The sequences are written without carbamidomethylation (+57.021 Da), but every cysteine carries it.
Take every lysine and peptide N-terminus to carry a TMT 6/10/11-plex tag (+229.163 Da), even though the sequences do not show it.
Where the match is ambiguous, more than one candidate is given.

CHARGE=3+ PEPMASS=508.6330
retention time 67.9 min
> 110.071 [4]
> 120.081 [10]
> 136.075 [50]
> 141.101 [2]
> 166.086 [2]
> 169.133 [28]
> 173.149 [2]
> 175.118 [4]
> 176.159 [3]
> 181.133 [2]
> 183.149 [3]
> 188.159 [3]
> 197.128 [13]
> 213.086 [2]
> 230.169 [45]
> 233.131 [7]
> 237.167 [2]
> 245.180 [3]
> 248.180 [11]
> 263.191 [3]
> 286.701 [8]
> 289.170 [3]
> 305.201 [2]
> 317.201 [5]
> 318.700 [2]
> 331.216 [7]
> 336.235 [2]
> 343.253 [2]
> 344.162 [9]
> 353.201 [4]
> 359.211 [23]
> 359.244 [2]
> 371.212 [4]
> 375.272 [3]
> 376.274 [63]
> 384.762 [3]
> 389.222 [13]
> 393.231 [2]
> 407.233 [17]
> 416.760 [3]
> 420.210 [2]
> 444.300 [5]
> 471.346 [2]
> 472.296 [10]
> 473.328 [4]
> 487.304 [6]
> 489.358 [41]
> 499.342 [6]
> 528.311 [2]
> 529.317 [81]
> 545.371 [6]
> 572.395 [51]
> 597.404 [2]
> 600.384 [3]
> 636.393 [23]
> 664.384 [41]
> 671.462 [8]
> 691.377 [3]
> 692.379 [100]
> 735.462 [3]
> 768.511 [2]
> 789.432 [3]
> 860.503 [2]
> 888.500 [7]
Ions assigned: 376.274 y1 | 489.358 y2 | 245.180 y2++ | 636.393 y3 | 318.700 y3++ | 735.462 y4 | 416.760 y5++ | 359.211 b1 | 472.296 b2 | 529.317 b3 | 692.379 b4 | 789.432 b5 | 888.500 b6 | 359.244 y1-NH3 | 471.346 y2-H2O | 572.395 y3-CH4SO | 286.701 y3-CH4SO++ | 671.462 y4-CH4SO | 768.511 y5-CH4SO | 384.762 y5-CH4SO++ | 331.216 a1 | 444.300 a2 | 664.384 a4 | 860.503 a6 | 487.304 precursor-CH4SO+++ | 169.133 internal PV-CO | 197.128 internal PV | 344.162 internal PVM(ox) | 136.075 imm Y | 230.169 intact tag
Possible peptides:
#1 EIGYPVM(ox)IK (high, 99%)
Molecular formula: C65[13C]8H120N12[15N]2O18S
Calculated mass: 1522.8835 Da
Precursor error: -4.1 ppm
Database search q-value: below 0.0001
Observed mass: 1522.877 Da
Stretches of unproven order: none

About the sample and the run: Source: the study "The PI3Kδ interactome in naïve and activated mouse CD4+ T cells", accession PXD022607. The origin of the sample is Mus musculus. For digestion, trypsin was used. Peptides were fragmented with HCD and the spectra were recorded on Q Exactive Plus.